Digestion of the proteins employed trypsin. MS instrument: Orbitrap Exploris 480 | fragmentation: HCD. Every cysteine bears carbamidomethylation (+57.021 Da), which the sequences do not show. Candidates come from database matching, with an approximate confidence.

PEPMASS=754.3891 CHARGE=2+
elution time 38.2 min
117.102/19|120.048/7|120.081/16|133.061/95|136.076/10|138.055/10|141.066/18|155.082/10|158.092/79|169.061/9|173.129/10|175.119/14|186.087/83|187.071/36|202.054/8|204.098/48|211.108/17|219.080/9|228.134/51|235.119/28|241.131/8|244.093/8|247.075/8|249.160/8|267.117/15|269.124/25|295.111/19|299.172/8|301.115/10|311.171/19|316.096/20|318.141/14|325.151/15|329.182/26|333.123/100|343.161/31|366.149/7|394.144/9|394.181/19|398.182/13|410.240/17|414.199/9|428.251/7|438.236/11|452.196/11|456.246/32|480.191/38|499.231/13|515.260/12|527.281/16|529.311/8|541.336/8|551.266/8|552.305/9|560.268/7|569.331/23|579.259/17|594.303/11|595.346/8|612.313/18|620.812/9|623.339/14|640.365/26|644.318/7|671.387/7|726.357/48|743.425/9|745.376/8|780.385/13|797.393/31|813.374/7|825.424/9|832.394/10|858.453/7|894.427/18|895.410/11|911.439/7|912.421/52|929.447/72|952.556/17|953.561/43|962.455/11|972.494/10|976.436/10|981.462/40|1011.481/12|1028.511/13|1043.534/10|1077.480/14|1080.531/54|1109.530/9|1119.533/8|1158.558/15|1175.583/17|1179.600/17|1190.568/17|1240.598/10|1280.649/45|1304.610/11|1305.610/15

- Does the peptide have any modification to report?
  No.

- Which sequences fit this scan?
  VQTVVSNSFELER (very high, 99%)

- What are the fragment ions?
  120.081 [immonium F] | 158.092 [y1-NH3] | 175.119 [y1] | 211.108 [b2-NH3] | 228.134 [b2] | 311.171 [b3-H2O] | 329.182 [b3] | 410.240 [b4-H2O] | 428.251 [b4] | 780.385 [y6] | 894.427 [y7] | 981.462 [y8] | 1080.531 [y9] | 1179.600 [y10] | 1280.649 [y11]